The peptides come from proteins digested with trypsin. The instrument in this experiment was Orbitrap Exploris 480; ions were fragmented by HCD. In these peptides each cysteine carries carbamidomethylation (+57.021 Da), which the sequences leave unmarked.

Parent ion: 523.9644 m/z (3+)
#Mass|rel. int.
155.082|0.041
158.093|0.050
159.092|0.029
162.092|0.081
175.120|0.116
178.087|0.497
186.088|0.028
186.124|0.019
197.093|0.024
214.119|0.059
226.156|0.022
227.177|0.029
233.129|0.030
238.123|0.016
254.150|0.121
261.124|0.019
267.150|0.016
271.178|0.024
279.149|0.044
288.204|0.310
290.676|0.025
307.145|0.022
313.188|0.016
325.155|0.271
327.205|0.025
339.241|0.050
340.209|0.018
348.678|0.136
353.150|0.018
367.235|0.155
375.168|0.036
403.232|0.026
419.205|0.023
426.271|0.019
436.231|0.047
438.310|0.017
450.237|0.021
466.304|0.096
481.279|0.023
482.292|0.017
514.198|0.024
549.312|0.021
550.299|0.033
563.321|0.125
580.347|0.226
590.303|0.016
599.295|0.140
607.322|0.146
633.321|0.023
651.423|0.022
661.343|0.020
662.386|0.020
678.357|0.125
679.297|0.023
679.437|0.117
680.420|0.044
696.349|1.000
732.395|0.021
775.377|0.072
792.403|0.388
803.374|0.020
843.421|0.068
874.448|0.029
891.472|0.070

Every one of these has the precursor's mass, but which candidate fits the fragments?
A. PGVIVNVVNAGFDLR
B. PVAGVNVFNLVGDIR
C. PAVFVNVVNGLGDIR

A, i.e. PGVIVNVVNAGFDLR.

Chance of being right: 99%
Assignments: 155.082 -> b2, 158.093 -> y1-NH3, 175.120 -> y1, 186.088 -> int(NA), 186.124 -> int(VN-CO), 214.119 -> int(VN), 226.156 -> a3, 254.150 -> b3, 271.178 -> y2-NH3, 288.204 -> y2, 313.188 -> int(VNV), 327.205 -> int(IVN), 339.241 -> a4, 367.235 -> b4, 403.232 -> y3, 426.271 -> int(VIVN), 438.310 -> a5, 466.304 -> b5, 550.299 -> y4, 563.321 -> b6-NH3, 580.347 -> b6, 607.322 -> y5, 662.386 -> b7-NH3, 678.357 -> y6, 775.377 -> y7-NH3, 792.403 -> y7, 874.448 -> y8-NH3, 891.472 -> y8